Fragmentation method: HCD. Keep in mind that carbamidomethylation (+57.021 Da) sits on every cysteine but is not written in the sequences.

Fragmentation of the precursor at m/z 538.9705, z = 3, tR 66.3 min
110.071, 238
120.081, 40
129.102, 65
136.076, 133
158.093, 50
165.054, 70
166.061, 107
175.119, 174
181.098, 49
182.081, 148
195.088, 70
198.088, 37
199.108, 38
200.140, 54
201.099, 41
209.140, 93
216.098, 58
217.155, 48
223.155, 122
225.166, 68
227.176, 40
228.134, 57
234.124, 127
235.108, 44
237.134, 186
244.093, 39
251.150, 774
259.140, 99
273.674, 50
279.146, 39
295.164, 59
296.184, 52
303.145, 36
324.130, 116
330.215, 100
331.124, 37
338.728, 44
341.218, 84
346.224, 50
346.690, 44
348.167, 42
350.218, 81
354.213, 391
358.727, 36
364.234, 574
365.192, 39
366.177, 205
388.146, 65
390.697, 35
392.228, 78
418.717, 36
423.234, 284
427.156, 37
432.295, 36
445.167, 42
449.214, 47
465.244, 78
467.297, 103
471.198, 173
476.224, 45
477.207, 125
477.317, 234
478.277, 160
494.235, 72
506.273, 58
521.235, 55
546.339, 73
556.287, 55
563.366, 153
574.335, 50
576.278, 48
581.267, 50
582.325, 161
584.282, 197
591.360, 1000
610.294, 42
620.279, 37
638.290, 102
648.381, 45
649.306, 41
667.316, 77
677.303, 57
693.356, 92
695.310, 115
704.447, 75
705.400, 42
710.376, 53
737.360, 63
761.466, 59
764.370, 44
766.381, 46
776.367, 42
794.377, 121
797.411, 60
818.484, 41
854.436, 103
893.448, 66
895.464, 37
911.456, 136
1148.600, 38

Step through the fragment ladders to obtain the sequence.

The precursor m/z of 538.9705 at charge 3+ translates to a neutral mass of 1613.890 Da.

The y ions, taken from the C-terminus, build up from water plus a proton (19.018):
y2 217.155: +198.137 = a mass that would fit V + V
y3 354.213: +137.058 = H
y4 467.297: +113.084 = L/I
y5 582.325: +115.028 = D
y6 710.376: +128.051 = Q
y7 797.411: +87.035 = S
y8 854.436: +57.025 = G
y9 911.456: +57.020 = G
Step from the final y ion to the whole peptide (MH+): 703.44 = residues left unassigned

b series, N-terminal end first, starting from the mass of a proton (1.007):
b2 251.150: +250.143 = possibly H + L/I
b3 364.234: +113.084 = L/I
b4 477.317: +113.083 = L/I
b5 591.360: +114.043 = N
b6 704.447: +113.087 = L/I
b7 761.466: +57.019 = G
b8 818.484: +57.018 = G
b ion 1148.600: +330.116 = residues left unassigned

Reading, N- to C-terminus: [250.143 Da]LLNLGGSQDLH[198.137 Da] (unresolved stretches are given as masses). Leu and Ile weigh the same, so both are written L.

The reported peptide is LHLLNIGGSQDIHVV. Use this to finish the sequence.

LH weighs 250.143, for the gap of 250.143.
VV weighs 198.137, for the gap of 198.137.
The peptide's calculated mass is 1613.889 Da.

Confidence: 99%
Peaks accounted for: y2 at 217.155 | y3 at 354.213 | y4 at 467.297 | y5 at 582.325 | y6 at 710.376 | y7 at 797.411 | y8 at 854.436 | y9 at 911.456 | b2 at 251.150 | b3 at 364.234 | b4 at 477.317 | b5 at 591.360 | b5++ at 296.184 | b6 at 704.447 | b7 at 761.466 | b8 at 818.484 | b11 at 1148.600 | y6-NH3 at 693.356 | y6-H2O++ at 346.690 | y7-NH3++ at 390.697 | y8-H2O++ at 418.717 | y9-H2O at 893.448 | b3-H2O at 346.224 | b5-NH3 at 574.335 | a2 at 223.155 | a5 at 563.366 | int SQ-H2O at 198.088 | int LN-CO at 200.140 | int HV-CO at 209.140 | int SQ at 216.098 | int LL at 227.176 | int LN at 228.134 | int HV at 237.134 | int QD at 244.093 | int SQD at 331.124 | int LLN at 341.218 | int IHV at 350.218 | int DIH at 366.177 | int GSQD at 388.146 | int DIHV at 465.244 | int HLLN at 478.277 | int QDIH at 494.235 | immonium H at 110.071